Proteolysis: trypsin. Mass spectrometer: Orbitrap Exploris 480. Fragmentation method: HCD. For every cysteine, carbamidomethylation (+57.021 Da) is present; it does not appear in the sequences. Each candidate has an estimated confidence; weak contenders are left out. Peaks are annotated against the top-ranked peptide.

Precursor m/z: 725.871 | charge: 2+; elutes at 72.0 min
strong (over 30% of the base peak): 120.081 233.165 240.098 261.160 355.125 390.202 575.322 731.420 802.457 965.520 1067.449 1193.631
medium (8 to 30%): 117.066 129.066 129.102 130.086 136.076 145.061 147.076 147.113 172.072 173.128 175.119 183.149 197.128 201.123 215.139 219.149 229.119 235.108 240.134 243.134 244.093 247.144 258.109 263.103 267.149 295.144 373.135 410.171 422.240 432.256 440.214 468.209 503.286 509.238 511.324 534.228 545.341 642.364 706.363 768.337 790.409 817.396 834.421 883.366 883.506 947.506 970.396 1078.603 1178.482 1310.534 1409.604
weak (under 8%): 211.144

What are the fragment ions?
y(1) at 175.12, y(4) at 432.26, y(5) at 545.34, y(6) at 731.42, y(7) at 802.46, y(8) at 965.52, y(9) at 1078.60, y(10) at 1193.63, b(2) at 258.11, b(3) at 373.14, y(8)-H2O at 947.51, b(2)-H2O at 240.10, b(3)-H2O at 355.13, b(4)-H2O at 468.21, imm Y at 136.08

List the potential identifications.
EQDIYAWIGSLR (0.99)
Apparently also in the isolation window: FLEIIQMPLM[+15.9949]AK, 2+, precursor 725.40. Ions: y(1) at 147.11, b(2) at 261.16, b(3) at 390.20, b(4) at 503.29, y(5) at 575.32, y(6) at 706.36, y(7) at 834.42